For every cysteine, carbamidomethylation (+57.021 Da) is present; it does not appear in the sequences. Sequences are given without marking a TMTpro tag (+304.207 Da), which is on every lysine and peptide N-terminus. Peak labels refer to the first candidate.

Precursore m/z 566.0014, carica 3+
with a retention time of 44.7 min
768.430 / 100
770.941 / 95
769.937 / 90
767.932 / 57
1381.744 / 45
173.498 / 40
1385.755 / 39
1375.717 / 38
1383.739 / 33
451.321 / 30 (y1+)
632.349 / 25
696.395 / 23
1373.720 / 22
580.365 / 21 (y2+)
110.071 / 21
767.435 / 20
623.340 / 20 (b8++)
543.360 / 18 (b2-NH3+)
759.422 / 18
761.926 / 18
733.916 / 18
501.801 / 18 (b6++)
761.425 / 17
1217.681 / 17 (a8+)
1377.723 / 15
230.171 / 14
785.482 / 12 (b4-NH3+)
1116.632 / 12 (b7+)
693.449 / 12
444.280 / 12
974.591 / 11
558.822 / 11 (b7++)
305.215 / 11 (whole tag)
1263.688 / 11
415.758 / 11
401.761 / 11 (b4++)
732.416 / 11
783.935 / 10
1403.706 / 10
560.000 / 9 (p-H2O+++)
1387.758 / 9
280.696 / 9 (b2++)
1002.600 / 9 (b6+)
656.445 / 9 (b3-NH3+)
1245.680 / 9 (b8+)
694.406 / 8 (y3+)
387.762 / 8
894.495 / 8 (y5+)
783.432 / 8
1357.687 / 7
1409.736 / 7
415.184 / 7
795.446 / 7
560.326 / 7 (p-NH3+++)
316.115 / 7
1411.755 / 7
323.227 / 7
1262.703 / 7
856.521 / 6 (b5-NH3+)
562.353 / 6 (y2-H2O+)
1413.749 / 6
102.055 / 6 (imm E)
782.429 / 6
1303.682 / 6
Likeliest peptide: VRIEAENEK
Estimated confidence: 99%
Modified residues: only the fixed ones | Theoretical neutral mass: 1694.9812 Da | Taxon: Mus musculus | Neutral mass: 1694.982 Da

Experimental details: The sample was prepared from Mus musculus. The digesting enzyme was trypsin. The instrument was Orbitrap Fusion, and the fragmentation method was HCD.